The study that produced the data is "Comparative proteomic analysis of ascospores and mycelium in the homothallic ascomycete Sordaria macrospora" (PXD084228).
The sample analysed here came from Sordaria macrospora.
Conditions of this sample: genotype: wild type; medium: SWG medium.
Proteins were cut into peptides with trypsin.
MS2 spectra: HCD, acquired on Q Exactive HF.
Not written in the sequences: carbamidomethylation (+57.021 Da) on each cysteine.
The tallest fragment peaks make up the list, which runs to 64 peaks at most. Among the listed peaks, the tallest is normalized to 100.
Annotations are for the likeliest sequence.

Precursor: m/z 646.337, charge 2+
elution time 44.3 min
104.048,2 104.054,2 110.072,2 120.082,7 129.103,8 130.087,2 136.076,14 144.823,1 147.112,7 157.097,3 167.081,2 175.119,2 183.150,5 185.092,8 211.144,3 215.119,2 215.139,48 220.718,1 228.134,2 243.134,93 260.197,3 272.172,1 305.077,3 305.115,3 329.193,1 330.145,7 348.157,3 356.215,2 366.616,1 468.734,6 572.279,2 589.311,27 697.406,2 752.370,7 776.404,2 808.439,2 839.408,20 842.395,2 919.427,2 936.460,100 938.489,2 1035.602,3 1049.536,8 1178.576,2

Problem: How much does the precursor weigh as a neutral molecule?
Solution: It comes to 1290.659 Da, via (m/z − 1.00728) × 2.

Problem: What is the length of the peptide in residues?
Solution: Number of residues: 11.

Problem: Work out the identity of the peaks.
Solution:
  136.08 Imm-Y
  157.10 PS-28 internal
  167.08 PS-18 internal
  175.12 y1
  183.15 IP-28 internal
  185.09 PS internal
  211.14 IP internal
  215.14 a2
  243.13 b2
  272.17 y2
  329.19 y3
  330.15 PSY-18 internal
  348.16 PSY internal
  356.22 b3
  468.73 y8^2
  572.28 y5-17
  589.31 y5
  752.37 y6
  839.41 y7
  919.43 y8-17
  936.46 y8
  1049.54 y9
  1178.58 y10

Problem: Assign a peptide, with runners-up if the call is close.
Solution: {"IEIPSYPYGPR": 0.99}

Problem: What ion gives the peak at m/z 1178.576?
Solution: Peak m/z 1178.576 -> y10: the last 10 residues (EIPSYPYGPR), charge 1+.

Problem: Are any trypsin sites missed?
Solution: The peptide contains none.

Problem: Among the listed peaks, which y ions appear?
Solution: y1, y2, y3, y5, y6, y7, y8, y9 and y10.

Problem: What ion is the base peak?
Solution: The ion observed at m/z 936.460 is y8. It represents the last 8 residues (PSYPYGPR), charge 1+.